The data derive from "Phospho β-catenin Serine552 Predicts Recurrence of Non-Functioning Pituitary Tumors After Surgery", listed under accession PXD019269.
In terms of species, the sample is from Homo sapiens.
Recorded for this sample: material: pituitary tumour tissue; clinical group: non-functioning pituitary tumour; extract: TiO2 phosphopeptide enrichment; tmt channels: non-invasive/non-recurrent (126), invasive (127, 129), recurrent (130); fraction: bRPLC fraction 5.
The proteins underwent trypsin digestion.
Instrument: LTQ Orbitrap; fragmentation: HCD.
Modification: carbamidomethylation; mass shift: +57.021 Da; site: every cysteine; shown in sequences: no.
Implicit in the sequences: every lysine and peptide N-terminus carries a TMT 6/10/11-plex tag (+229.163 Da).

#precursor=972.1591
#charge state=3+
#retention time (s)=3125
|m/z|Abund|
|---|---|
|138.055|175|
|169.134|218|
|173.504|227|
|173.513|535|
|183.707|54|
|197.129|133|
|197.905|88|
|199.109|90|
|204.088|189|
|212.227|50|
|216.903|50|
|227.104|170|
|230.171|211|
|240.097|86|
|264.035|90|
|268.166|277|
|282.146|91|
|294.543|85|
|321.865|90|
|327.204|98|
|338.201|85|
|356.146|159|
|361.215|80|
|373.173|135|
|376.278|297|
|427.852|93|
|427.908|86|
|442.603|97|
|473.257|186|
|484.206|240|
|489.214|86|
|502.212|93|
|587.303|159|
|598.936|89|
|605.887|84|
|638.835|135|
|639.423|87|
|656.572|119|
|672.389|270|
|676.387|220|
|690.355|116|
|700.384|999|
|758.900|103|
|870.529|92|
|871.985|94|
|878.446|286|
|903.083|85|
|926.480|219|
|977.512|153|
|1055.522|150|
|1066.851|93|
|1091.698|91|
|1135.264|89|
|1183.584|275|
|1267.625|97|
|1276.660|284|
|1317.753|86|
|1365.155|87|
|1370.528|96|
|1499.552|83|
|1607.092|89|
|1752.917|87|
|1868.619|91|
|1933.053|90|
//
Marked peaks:
| m/z | ion |
|---|---|
| 700.384 | b5 |
| 376.278 | y1 |
| 878.446 | y6 |
| 1276.660 | y10 |
| 268.166 | int(PVA) |
| 1183.584 | b9 |
| 672.389 | a5 |
| 484.206 | int(PEEQ) |
| 676.387 | y4 |
| 926.480 | b7 |
| 230.171 | tag ion |
| 473.257 | b3 |
| 356.146 | int(PEE) |
| 587.303 | b4 |
| 977.512 | y7 |
| 1055.522 | b8 |
| 638.835 | y10++ |
Peptide: AGDNIPEEQPVASTPTTVSDGENK - 0.90
Mods: only the fixed ones
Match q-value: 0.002
Protein match: Thioredoxin-related transmembrane protein 2 (TMX2, Q9Y320)